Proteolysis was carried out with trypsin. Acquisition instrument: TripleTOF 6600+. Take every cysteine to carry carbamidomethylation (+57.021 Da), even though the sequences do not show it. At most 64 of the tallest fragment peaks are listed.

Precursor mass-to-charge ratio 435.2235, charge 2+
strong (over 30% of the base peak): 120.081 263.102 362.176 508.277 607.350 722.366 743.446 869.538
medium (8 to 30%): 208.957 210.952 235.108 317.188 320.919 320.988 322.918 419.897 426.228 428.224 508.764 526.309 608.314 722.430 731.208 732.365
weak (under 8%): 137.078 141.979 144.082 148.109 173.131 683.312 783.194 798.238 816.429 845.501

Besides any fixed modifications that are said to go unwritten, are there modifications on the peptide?
No reportable modification.

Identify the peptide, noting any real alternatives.
FDVPYTK
Match confidence: highly likely
Runners-up: none close

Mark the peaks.
y4 (508.277), y5 +V (607.350), y6 +D (722.366), b2 +FD (263.102), b3 +V (362.176), a2 (235.108), immonium F (120.081)

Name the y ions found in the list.
y4, y5 and y6.

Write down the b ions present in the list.
b2 and b3.

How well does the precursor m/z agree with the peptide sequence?
Error -0.7 ppm vs. calculated m/z 435.2238.